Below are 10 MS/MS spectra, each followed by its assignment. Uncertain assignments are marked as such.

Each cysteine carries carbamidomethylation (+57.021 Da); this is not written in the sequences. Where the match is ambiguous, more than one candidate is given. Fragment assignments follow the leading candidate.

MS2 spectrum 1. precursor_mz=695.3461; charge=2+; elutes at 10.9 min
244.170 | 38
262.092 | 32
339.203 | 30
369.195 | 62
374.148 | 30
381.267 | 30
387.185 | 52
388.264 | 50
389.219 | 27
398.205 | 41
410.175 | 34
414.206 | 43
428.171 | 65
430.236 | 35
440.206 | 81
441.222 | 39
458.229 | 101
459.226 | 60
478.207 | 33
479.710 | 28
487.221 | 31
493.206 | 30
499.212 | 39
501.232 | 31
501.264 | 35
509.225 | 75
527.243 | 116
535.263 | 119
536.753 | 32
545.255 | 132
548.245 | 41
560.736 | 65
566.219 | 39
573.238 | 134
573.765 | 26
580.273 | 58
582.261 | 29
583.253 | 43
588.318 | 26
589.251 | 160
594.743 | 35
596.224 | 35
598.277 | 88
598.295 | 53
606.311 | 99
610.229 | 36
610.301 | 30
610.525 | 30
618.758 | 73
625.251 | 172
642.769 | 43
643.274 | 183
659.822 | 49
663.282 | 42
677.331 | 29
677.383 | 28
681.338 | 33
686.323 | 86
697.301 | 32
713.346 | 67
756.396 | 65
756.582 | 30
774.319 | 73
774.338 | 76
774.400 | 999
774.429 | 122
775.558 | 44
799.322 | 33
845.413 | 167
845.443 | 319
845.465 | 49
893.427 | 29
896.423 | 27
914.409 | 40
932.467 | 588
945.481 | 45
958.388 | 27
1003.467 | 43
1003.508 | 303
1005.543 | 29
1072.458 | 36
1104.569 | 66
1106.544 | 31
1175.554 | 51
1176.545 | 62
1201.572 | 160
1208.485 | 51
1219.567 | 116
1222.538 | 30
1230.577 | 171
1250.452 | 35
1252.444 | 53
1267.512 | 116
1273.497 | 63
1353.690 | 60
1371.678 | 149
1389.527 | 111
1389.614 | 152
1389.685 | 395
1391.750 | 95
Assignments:
535.263 → y5+
606.311 → y6+ +A
774.400 → y8+ +PA
845.443 → y9+ +A
932.467 → y10+ +S
1003.508 → y11+ +A
1104.569 → y12+ +T
1219.567 → y13+ +D
610.301 → y13++
659.822 → y14++ +V
387.185 → b4+
458.229 → b5+ +A
545.255 → b6+ +S
713.346 → b8+ +AP
756.396 → y8-H2O+
1201.572 → y13-H2O+
440.206 → b5-H2O+
527.243 → b6-H2O+
598.277 → b7-H2O+
1389.685 → precursor+
Candidates, best first:
1. AVDTASAPAATEASK (near certain, 99%)
Chemical formula: C57H96N16O24 | Mass error: -0.5 ppm | Share of listed intensity explained: 46% | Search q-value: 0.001 | Protein: Fructose-1,6-bisphosphatase, chloroplastic (Os03g0267300, O64422) | Termini: one end was not made by the enzyme | Order not shown by the fragments: T11-K15

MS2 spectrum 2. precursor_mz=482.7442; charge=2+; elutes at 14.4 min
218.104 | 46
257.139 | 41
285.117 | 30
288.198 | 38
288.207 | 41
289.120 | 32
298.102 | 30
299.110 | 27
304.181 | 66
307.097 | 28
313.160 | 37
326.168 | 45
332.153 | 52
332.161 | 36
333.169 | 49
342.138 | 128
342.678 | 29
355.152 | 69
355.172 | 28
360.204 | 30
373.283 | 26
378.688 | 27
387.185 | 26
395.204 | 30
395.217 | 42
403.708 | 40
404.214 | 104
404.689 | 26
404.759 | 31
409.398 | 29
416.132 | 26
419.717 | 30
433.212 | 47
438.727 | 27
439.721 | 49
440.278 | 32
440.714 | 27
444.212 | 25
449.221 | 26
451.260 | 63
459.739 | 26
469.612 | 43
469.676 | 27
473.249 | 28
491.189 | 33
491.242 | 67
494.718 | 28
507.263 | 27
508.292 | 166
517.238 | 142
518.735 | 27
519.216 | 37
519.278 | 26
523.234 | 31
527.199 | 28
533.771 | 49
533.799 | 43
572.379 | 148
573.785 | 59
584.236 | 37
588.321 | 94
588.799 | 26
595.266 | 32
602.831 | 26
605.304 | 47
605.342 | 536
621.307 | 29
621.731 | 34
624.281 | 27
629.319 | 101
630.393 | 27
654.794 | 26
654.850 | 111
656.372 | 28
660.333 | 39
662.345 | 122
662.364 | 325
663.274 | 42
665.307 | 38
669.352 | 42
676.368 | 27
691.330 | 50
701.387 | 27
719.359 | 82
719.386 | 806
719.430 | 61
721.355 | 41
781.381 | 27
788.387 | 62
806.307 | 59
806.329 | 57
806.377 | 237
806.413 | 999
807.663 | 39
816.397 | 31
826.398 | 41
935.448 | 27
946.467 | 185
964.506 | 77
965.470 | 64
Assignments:
288.207 → y2+ +IR
451.260 → y3+ +Y
508.292 → y4+ +G
605.342 → y5+ +P
662.364 → y6+ +G
719.386 → y7+ +G
806.413 → y8+ +S
403.708 → y8++
588.321 → y5-NH3+
395.204 → y8-NH3++
285.117 → b4-H2O+
342.138 → b5-H2O+
Candidates, best first:
1. SASGGPGYIR (near certain, 99%)
Chemical formula: C41H65N13O14 | Mass error: -3.7 ppm | Share of listed intensity explained: 44% | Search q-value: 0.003 | Termini: one end was not made by the enzyme | Order not shown by the fragments: S1-A2, I9-R10

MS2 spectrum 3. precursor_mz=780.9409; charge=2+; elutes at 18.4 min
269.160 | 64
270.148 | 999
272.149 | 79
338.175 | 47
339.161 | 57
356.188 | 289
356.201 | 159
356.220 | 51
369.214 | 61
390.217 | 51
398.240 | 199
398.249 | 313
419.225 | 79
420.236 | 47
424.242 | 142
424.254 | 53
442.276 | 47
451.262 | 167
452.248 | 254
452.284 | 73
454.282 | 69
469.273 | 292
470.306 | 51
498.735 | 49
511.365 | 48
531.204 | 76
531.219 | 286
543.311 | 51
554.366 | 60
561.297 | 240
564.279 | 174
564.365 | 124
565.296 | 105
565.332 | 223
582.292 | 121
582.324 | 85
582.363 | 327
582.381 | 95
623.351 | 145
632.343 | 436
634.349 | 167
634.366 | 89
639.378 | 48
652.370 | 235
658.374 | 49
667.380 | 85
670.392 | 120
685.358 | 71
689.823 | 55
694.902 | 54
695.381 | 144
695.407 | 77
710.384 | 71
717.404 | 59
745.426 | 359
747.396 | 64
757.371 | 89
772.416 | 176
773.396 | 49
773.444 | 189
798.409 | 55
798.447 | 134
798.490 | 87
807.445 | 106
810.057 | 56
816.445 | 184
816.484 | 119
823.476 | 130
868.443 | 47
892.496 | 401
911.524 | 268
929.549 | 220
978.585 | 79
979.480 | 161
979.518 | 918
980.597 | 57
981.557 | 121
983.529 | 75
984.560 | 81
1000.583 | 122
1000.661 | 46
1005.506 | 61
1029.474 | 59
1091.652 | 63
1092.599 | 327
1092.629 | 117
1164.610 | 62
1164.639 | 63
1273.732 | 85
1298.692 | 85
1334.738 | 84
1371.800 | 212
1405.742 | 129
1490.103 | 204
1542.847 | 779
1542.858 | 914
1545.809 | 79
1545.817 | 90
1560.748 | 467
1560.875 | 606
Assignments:
270.148 → y3+ +PPG
398.240 → y4+ +K
561.297 → y5+ +Y
632.343 → y6+ +A
745.426 → y7+ +I
892.496 → y8+ +F
979.518 → y9+ +S
1092.599 → y10+ +I
667.380 → y12++ +QL
356.188 → b3+ +QVQ
469.273 → b4+ +L
582.363 → b5+ +I
816.445 → b7+ +SF
929.549 → b8+ +I
1000.583 → b9+ +A
694.902 → b12++ +YKP
658.374 → y12-H2O++
339.161 → b3-NH3+
451.262 → b4-H2O+
452.248 → b4-NH3+
565.332 → b5-NH3+
652.370 → b6-NH3+
798.447 → b7-H2O+
911.524 → b8-H2O+
1273.732 → b11-H2O+
554.366 → a5+
772.416 → precursor-NH3++
1560.875 → precursor+
695.407 → b12++ M+1
Candidates, best first:
1. QVQLISFIAYKPPG (near certain, 99%)
Chemical formula: C75H117N17O19 | Mass error: -2.5 ppm | Share of listed intensity explained: 48% | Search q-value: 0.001 | Termini: one end was not made by the enzyme | Order not shown by the fragments: Q1-V2, P13-G14

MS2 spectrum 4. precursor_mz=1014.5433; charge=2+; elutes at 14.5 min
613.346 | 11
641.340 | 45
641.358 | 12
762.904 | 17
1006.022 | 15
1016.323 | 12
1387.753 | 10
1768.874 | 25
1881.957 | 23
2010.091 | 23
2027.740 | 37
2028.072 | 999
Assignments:
762.904 → y14++
641.340 → b6+
1768.874 → b17+
1881.957 → b18+ +L
613.346 → a6+
1006.022 → precursor-NH3++
2028.072 → precursor+
Candidates, best first:
1. VGYIAHPNEAD(-h2o)GLHAQLLK (long shot, 20%)
2. VGYIAHPNE(-h2o)ADGLHAQLLK (long shot, 15%)

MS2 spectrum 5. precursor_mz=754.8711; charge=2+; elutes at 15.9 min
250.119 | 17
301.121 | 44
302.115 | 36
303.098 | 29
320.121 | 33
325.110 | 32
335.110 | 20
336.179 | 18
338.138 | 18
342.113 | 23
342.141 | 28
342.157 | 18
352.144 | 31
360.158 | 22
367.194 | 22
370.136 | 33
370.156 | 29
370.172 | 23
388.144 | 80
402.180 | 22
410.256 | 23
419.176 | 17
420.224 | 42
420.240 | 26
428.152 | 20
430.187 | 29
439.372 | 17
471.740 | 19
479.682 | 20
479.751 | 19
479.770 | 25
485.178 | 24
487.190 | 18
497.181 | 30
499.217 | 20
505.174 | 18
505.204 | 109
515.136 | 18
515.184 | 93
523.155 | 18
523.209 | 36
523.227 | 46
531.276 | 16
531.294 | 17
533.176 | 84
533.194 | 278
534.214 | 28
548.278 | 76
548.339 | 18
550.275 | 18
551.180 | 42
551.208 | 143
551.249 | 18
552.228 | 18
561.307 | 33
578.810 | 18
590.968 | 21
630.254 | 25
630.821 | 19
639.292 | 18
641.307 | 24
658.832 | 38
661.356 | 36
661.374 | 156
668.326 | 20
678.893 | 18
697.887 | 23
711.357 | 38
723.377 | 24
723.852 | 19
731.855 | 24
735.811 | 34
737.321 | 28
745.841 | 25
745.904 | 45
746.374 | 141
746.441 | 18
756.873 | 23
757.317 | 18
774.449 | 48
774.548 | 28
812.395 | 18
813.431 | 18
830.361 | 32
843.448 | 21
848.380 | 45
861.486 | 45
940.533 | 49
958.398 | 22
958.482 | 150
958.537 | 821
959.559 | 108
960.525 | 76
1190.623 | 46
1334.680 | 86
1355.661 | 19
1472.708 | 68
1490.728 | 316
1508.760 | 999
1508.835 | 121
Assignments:
420.224 → y3+ +CLK
548.278 → y4+ +Q
661.374 → y5+ +L
774.449 → y6+ +L
861.486 → y7+ +S
958.537 → y8+ +P
479.770 → y8++
561.307 → y9++ +Y
1190.623 → y10+ +S(-h2o)
1334.680 → y12+ +GS
711.357 → y13++ +S
388.144 → b5+
551.208 → b6+ +Y
848.380 → b9+ +PSL
940.533 → y8-H2O+
630.821 → y11-NH3++
658.832 → y12-H2O++
370.136 → b5-H2O+
533.194 → b6-H2O+
630.254 → b7-H2O+
830.361 → b9-H2O+
746.374 → precursor-NH3++
302.115 → SS(-h2o)Y-H2O internal
320.121 → SS(-h2o)Y internal
402.180 → LQC internal
Candidates, best first:
1. SSGSS(-h2o)YPSLLQCLK (likely, 80%)
2. SSGS(-h2o)SYPSLLQCLK (long shot, 5%)
Protein: Trypsin (P00761)

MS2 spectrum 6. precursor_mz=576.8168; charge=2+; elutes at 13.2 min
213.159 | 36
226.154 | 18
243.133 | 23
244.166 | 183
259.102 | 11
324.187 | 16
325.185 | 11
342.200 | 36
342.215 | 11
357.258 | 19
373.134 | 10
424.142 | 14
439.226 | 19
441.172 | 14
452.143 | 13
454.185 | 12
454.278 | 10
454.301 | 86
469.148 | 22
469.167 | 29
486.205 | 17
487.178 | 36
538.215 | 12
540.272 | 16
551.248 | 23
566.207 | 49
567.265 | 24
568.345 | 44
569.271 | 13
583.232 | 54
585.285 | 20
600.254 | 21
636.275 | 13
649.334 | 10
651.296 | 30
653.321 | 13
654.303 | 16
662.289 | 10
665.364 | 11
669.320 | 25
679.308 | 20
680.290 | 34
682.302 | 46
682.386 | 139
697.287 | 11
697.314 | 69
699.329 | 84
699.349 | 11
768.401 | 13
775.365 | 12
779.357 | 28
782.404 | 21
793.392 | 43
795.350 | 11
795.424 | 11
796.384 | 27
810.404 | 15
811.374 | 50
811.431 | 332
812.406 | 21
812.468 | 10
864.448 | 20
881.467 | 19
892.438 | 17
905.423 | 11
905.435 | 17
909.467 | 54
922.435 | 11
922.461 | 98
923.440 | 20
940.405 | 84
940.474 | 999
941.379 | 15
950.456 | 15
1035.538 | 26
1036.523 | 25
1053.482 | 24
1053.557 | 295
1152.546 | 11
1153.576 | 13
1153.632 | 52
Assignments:
244.166 → y2+ +PK
454.301 → y4+ +PI
568.345 → y5+ +N
682.386 → y6+ +N
811.431 → y7+ +E
940.474 → y8+ +Q(deam)
1053.557 → y9+ +L
213.159 → b2+ +VL
342.200 → b3+ +Q(deam)
585.285 → b5+ +EN
699.329 → b6+ +N
796.384 → b7+ +P
909.467 → b8+ +I
226.154 → y2-H2O+
665.364 → y6-NH3+
922.461 → y8-H2O+
923.440 → y8-NH3+
1035.538 → y9-H2O+
1036.523 → y9-NH3+
324.187 → b3-H2O+
682.302 → b6-NH3+
779.357 → b7-NH3+
892.438 → b8-NH3+
881.467 → a8+
243.133 → LQ(deam) internal
325.185 → NPI internal
373.134 → Q(deam)EN internal
439.226 → NNPI internal
487.178 → Q(deam)ENN internal
Candidates, best first:
1. VLQ(deam)ENNPIPK (near certain, 99%)
Chemical formula: C51H85N13O17 | Mass error: +0.4 ppm | Share of listed intensity explained: 71% | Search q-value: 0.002 | Protein: Os01g0178000 protein (P0509B06.2-1, A2ZPW5) | Order not shown by the fragments: P9-K10

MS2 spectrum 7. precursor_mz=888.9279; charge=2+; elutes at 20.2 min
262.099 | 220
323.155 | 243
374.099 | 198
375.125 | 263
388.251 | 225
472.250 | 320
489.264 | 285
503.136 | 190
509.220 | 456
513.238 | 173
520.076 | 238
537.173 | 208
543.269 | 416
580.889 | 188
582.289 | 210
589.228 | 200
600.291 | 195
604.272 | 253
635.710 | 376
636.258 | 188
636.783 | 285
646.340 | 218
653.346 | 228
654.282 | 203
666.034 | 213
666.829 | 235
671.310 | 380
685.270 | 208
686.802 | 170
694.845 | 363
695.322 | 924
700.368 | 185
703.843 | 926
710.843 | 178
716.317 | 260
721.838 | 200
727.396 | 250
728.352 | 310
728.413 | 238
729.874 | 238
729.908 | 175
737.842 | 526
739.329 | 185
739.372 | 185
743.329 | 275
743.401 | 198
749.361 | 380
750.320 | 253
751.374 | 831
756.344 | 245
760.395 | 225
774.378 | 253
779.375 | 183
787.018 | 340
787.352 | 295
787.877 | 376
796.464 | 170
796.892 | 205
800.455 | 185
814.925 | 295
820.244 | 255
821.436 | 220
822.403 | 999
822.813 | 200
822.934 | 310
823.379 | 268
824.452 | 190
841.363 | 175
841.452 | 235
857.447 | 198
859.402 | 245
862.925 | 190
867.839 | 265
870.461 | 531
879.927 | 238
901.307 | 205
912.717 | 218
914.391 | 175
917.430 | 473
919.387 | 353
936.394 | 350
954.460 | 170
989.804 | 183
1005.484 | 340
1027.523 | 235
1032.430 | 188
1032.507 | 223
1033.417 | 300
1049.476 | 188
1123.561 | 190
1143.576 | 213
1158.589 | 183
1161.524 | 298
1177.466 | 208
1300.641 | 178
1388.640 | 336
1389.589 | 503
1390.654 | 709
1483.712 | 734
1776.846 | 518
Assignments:
489.264 → y5+
600.291 → y6+ +Q(-nh3)
728.352 → y7+ +Q
841.452 → y8+ +I
1027.523 → y9+ +W
750.320 → b6+
936.394 → b7+ +W
1049.476 → b8+ +I
472.250 → y5-NH3+
582.289 → y6-H2O+
1123.561 → y10-H2O+
919.387 → b7-NH3+
879.927 → precursor-H2O++
Candidates, best first:
1. VCNYVNWIQQ(-nh3)TIAAN (long shot, 30%)

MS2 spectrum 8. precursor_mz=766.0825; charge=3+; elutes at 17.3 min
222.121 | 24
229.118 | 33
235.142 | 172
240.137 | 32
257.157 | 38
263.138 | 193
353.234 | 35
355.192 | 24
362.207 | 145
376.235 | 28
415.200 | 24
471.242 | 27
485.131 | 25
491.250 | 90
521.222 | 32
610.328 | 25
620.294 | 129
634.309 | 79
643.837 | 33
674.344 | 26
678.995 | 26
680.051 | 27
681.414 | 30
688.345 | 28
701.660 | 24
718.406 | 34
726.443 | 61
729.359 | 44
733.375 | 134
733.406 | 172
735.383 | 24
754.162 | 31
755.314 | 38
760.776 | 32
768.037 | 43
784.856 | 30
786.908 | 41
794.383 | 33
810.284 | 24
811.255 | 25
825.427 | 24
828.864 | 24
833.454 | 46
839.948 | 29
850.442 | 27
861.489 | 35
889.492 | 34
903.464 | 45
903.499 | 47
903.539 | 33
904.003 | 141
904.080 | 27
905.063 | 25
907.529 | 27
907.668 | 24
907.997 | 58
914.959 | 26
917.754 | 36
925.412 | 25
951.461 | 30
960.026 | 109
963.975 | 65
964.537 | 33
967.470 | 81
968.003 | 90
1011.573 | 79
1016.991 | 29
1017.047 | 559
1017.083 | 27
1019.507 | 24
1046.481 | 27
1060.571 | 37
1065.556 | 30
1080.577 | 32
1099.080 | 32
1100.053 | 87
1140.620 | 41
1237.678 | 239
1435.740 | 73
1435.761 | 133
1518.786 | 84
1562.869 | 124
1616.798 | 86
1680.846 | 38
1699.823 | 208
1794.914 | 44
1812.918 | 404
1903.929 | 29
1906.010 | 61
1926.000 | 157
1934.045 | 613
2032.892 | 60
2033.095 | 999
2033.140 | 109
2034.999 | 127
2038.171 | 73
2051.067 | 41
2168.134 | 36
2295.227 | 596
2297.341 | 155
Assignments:
726.443 → y6+
1011.573 → y9+ +GDL
1140.620 → y10+ +E
1237.678 → y11+ +P
1435.761 → y13+ +PT
903.499 → y16++ +ELK
968.003 → y17++ +E
1099.080 → y19++ +YV
263.138 → b2+ +VY
362.207 → b3+ +V
491.250 → b4+ +E
620.294 → b5+ +E
733.375 → b6+ +L
729.359 → b13++
1699.823 → b15+ +LE
850.442 → b15++
1812.918 → b16+ +I
1926.000 → b17+ +L
610.328 → y11-H2O++
1794.914 → b16-H2O+
235.142 → a2+
471.242 → VEEL internal
521.222 → YVEE internal
Candidates, best first:
1. VYVEELKPTPEGDLEILLQ(-nh3)K (toss-up, 60%)

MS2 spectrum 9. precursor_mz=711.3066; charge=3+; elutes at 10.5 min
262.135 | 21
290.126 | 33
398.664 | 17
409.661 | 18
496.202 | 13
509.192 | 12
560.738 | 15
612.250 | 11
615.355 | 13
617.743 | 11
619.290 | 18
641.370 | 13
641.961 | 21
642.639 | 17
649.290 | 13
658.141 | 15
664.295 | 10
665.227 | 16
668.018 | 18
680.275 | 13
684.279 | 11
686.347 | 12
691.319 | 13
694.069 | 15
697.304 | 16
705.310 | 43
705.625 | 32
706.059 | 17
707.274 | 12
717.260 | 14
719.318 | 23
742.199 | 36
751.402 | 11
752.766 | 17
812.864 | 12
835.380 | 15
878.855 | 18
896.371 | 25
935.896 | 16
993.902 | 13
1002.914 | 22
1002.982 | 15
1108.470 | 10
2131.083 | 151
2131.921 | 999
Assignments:
262.135 → y2+ +DK
509.192 → y4+ +SC
896.371 → y7+ +CNI
649.290 → y11++
835.380 → b7+
935.896 → b16++
719.318 → y6-NH3+
878.855 → y15-NH3++
993.902 → y17-NH3++
705.310 → precursor-H2O+++
705.625 → precursor-NH3+++
2131.921 → precursor+
Candidates, best first:
1. KDDQNPHSSNICNISCDK (long shot, 35%)

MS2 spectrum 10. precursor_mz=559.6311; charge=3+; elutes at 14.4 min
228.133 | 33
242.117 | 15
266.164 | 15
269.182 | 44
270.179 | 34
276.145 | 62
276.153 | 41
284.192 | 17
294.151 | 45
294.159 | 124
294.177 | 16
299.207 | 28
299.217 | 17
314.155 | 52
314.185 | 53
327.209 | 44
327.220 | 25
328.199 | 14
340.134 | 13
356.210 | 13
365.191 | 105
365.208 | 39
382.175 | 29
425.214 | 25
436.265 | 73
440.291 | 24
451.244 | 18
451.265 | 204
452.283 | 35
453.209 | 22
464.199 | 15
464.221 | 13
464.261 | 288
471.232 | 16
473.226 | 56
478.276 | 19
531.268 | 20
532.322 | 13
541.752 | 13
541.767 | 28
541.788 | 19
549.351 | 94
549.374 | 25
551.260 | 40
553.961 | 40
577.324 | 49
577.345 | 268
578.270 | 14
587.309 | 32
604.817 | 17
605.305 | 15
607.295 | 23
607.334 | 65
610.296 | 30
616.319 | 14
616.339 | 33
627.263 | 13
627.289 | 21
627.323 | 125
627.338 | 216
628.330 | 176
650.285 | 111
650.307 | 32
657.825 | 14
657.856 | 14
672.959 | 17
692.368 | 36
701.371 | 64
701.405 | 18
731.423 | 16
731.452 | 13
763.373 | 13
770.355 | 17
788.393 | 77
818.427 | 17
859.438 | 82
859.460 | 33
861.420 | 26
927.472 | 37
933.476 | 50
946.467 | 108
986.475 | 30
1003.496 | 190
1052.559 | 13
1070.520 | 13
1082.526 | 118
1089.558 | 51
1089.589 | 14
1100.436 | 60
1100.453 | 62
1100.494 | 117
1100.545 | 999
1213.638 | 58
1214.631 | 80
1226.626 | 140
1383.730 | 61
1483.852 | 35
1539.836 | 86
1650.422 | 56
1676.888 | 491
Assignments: no assignments
Candidates, best first: no reliable match

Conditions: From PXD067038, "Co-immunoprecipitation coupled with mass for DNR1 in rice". Sample organism: Oryza sativa. Anti-Flag co-immunoprecipitation from ZH11/pAct::DNR1-Flag rice extract, 3xFlag peptide elution, SDS-PAGE, in-gel trypsin digestion; nanoLC (UltiMate 3000) Q-Exactive HF-X DDA, Mascot search. Recorded for this sample: strain: Zhonghua 11; genotype: pAct::DNR1-Flag transgenic; treatment: anti-Flag co-immunoprecipitation of DNR1-Flag; extract: anti-Flag immunoprecipitate, gel band. Digest: trypsin. Ion dissociation was performed by CID.